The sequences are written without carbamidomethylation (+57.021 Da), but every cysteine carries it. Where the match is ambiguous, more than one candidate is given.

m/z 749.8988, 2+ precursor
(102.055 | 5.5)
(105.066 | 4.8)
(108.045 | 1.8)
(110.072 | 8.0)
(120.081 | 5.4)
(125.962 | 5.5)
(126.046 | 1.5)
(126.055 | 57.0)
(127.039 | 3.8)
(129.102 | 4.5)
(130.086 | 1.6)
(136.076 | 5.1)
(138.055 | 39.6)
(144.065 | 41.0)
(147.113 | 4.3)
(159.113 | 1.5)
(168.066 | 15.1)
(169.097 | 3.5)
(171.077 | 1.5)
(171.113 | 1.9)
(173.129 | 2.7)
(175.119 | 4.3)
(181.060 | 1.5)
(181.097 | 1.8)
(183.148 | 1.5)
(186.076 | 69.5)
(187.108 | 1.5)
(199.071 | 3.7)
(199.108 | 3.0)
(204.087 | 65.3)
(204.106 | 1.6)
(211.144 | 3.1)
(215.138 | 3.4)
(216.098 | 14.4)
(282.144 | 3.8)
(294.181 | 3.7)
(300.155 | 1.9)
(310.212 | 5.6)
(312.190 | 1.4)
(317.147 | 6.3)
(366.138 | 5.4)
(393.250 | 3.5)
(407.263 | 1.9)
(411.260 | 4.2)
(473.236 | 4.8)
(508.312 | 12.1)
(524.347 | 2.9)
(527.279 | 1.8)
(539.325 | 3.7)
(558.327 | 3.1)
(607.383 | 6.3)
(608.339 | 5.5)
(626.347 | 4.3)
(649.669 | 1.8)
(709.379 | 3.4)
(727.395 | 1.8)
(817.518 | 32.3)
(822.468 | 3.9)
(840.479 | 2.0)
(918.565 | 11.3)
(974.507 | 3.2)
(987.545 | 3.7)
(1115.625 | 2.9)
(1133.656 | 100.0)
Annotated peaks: 1133.656 [Y0]; 186.076 [ox HexNAc-H2O]; 204.087 [ox HexNAc]; 144.065 [ox HexNAc fragment]; 138.055 [ox HexNAc fragment]; 817.518 [y7]; 168.066 [ox HexNAc-2H2O]; 216.098 [b2]; 508.312 [y4]; 918.565 [y8]; 607.383 [y5]; 317.147 [b3]; 310.212 [int. PLV]; 608.339 [b6-H2O]; 366.138 [ox HexHexNAc]; 120.081 [Imm-F]; 129.102 [y1-H2O]; 626.347 [b6]; 147.113 [y1]; 411.260 [int. TPLV]; 822.468 [b8-H2O]; 987.545 [b9]; 199.071 [b2-NH3]; 294.181 [y2]; 709.379 [b7-H2O]; 215.138 [int. TL]; 211.144 [int. PL]; 199.108 [int. TP]; 524.347 [int. PLVTL]; 840.479 [b8]; 407.263 [y3]; 171.113 [int. TP-CO]; 727.395 [b7]; 527.279 [b5]; 181.097 [int. TP-H2O]; 130.086 [y1-NH3]; 183.148 [int. PL-CO]; 312.190 [int. TPL]
Potential peptides: {"SQTPLVTLFK + O-linked sugar of composition HexNAc1Hex1 (+365.132 Da) (site open)": 0.90}
Observed mass: 1497.783 Da

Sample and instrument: Species of origin: Homo sapiens. The sample: material: tumor tissue; clinical group: adamantinomatous craniopharyngioma. Proteolytic enzyme: trypsin. For these measurements the instrument was Q Exactive Plus and fragmentation was done by HCD.